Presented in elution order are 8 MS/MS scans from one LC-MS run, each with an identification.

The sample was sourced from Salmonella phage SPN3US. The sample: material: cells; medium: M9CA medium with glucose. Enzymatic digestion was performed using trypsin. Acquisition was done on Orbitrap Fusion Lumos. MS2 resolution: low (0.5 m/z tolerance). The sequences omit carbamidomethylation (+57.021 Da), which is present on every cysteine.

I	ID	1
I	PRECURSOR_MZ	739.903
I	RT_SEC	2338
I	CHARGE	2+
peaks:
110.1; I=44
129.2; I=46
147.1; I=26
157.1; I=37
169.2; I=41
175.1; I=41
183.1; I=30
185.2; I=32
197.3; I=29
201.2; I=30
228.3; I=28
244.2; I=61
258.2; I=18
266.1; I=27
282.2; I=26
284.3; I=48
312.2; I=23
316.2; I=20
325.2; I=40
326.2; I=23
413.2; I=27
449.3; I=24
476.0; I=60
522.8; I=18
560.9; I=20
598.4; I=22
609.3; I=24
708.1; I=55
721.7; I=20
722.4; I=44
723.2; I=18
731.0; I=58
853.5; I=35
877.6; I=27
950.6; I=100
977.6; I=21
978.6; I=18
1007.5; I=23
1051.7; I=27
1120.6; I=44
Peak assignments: 175.1 (y1 +R), 312.2 (y2 +H), 449.3 (y3 +H), 853.5 (y7), 950.6 (y8 +P), 476.0 (y8(2+)), 1051.7 (y9 +T), 201.2 (b2 +LS), 157.1 (y1-H2O), 183.1 (b2-H2O), 282.2 (b3-H2O), 609.3 (b6-NH3), 598.4 (a6), 731.0 (prec-H2O(2+)), 110.1 (immonium H)
Best candidate: LSVQTPPGLHHHR
Chance of being right: 99%
Modifications: none; Intensity explained: 43%; Measured neutral mass: 1477.791 Da

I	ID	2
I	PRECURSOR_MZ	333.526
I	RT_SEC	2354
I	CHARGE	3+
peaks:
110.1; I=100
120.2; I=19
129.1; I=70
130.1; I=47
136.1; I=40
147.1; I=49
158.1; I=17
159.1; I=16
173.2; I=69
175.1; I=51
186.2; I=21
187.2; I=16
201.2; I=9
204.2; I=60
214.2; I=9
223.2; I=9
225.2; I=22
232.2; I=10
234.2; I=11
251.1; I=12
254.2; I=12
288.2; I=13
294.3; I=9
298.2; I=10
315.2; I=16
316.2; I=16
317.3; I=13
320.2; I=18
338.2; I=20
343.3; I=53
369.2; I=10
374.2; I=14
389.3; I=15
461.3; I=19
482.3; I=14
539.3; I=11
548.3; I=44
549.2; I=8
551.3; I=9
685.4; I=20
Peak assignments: 147.1 (y1 +K), 204.2 (y2 +G), 374.2 (y4 +GL), 461.3 (y5 +S), 548.3 (y6 +S), 685.4 (y7 +H), 343.3 (y7(2+)), 201.2 (b2 +LS), 129.1 (y1-H2O), 186.2 (y2-H2O), 389.3 (b8-H2O(2+)), 173.2 (a2), 110.1 (immonium H), 549.2 (y6 13C)
Best candidate: LSLHSSGLGK
Chance of being right: 99%
Modifications: none; Intensity explained: 55%; Measured neutral mass: 997.556 Da

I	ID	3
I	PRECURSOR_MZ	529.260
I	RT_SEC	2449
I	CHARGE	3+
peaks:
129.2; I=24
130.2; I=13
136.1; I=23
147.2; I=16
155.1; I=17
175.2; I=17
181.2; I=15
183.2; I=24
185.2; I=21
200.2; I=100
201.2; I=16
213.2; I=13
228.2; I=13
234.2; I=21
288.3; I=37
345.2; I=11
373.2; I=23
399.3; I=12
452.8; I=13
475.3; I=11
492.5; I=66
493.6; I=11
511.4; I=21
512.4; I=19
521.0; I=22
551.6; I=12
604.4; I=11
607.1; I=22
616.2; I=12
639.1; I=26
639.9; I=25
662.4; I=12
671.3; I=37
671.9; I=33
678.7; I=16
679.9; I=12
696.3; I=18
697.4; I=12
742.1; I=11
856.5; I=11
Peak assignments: 147.2 (y1 +K), 234.2 (y2 +S), 475.3 (y4 +IQ), 604.4 (y5 +E), 551.6 (y10(2+)), 616.2 (y11(2+) +E), 228.2 (b2 +NI), 129.2 (y1-H2O), 200.2 (a2), 345.2 (y3-NH3 or b6(2+))
Best candidate: NIQEM(ox)GGHVEIQSK
Chance of being right: 99%
Modifications: oxidation on M5; Intensity explained: 27%; Measured neutral mass: 1584.758 Da

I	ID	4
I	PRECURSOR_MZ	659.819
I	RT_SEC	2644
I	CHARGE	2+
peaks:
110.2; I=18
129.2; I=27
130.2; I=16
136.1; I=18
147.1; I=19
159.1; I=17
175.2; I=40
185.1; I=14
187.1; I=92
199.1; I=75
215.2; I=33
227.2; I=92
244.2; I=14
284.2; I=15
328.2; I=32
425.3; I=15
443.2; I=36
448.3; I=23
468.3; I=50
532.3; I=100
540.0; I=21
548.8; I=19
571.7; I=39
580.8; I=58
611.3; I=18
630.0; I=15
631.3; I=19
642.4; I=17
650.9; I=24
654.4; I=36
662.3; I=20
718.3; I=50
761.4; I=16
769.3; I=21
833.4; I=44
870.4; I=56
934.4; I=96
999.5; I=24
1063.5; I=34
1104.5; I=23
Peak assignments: 175.2 (y1 +R), 532.3 (y4 +PM(ox)L), 631.3 (y5 +V), 718.3 (y6 +S), 833.4 (y7 +D), 934.4 (y8 +T), 1063.5 (y9 +E), 580.8 (y10(2+) +P), 159.1 (b2 +AS), 769.3 (b8-H2O), 650.9 (prec-H2O(2+))
Best candidate: ASPETDSVPM(ox)LR
Chance of being right: 99%
Modifications: oxidation on M10; Intensity explained: 36%; Measured neutral mass: 1317.623 Da

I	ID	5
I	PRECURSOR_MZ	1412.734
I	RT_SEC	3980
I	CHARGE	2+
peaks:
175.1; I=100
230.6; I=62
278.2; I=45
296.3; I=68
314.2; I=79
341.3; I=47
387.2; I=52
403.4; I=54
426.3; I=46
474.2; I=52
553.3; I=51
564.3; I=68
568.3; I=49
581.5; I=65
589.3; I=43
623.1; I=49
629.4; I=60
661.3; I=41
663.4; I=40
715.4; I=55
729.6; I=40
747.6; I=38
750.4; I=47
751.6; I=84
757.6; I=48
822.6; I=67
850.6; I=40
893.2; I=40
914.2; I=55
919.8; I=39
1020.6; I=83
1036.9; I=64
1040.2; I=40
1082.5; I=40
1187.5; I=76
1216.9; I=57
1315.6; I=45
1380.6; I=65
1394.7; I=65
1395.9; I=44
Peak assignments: 589.3 (y5), 747.6 (y7 +SA), 1187.5 (y11), 1315.6 (y12 +K), 581.5 (b5), 751.6 (b7 +VA), 822.6 (b8 +A), 296.3 (b3-NH3), 426.3 (b4-H2O), 564.3 (b5-NH3), 1020.6 (b10-NH3)
Best candidate: QLAMHVAASKPEFVKPEDVSADVVEK
Chance of being right: 90%
Modifications: none; Intensity explained: 31%; Measured neutral mass: 2823.453 Da

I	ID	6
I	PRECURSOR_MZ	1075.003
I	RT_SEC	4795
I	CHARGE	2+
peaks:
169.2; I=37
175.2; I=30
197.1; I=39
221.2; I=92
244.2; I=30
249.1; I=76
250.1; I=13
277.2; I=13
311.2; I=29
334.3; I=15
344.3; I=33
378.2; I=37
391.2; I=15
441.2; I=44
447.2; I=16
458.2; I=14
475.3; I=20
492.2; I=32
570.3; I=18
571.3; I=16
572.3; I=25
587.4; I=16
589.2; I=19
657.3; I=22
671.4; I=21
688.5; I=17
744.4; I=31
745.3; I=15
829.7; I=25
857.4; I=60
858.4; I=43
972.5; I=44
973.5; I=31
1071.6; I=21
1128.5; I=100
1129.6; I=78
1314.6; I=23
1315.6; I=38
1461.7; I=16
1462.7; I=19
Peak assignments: 175.2 (y1 +R), 441.2 (y3 +HE), 570.3 (y4 +E), 657.3 (y5 +S), 744.4 (y6 +S), 857.4 (y7 +L), 972.5 (y8 +D), 1071.6 (y9 +V), 1128.5 (y10 +G), 1314.6 (y11 +W), 1461.7 (y12 +F), 829.7 (y14(2+) +PV), 249.1 (b2 +TF), 378.2 (b3 +E), 492.2 (b4 +N), 589.2 (b5 +P), 688.5 (b6 +V), 475.3 (b4-NH3), 572.3 (b5-NH3), 671.4 (b6-NH3), 221.2 (a2), 745.3 (y6 13C), 973.5 (y8 13C), 1129.6 (y10 13C)
Best candidate: TFENPVFWGVDLSSEHER
Chance of being right: 99%
Modifications: none; Intensity explained: 70%; Measured neutral mass: 2147.991 Da

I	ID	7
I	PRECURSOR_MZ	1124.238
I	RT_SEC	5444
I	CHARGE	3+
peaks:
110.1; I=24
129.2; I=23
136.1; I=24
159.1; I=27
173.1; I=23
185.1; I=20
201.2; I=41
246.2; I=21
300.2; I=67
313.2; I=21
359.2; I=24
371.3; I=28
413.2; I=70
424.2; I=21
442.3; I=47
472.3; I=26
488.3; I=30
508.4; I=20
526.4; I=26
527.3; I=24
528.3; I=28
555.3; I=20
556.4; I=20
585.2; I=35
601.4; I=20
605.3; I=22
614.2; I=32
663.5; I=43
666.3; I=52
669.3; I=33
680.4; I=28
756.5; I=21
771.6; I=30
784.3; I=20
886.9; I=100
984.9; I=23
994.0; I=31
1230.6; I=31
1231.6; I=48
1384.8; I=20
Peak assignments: 246.2 (y2 +VK), 359.2 (y3 +I), 488.3 (y4 +E), 601.4 (y5 +I), 771.6 (y7 +AV), 1384.8 (y12), 201.2 (b2 +SI), 300.2 (b3 +V), 413.2 (b4 +L), 526.4 (b5 +L), 663.5 (b6 +H), 666.3 (b11(2+)), 886.9 (b16(2+)), 994.0 (b18(2+) +LT), 129.2 (y1-H2O), 508.4 (b5-H2O), 173.1 (a2), 110.1 (immonium H), 159.1 (immonium W)
Best candidate: SIVLLHPCCHNPTGADLTPSQWDAVIEIVK
Chance of being right: 90%
Modifications: only the fixed ones; Intensity explained: 55%; Measured neutral mass: 3369.692 Da

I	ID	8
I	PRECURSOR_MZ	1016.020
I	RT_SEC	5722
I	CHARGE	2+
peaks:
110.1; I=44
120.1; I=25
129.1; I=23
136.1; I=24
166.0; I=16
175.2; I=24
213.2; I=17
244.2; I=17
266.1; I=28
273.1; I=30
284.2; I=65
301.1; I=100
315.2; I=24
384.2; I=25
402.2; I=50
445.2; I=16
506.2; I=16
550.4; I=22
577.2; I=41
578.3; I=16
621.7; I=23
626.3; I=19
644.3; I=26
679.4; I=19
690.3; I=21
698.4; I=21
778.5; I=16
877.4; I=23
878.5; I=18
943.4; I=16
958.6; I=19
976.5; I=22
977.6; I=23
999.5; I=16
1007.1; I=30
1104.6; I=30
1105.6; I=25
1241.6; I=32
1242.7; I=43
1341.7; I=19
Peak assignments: 284.2 (y2 +HK), 698.4 (y6), 301.1 (b2 +YH), 402.2 (b3 +T), 644.3 (b5 +LE), 943.4 (b7 +WL), 129.1 (y1-H2O), 266.1 (y2-H2O), 384.2 (b3-H2O), 626.3 (b5-H2O), 273.1 (a2), 1007.1 (prec-H2O(2+)), 110.1 (immonium H)
Best candidate: YHTLEWLNYIATELHK
Chance of being right: 90%
Modifications: none; Intensity explained: 44%; Measured neutral mass: 2030.025 Da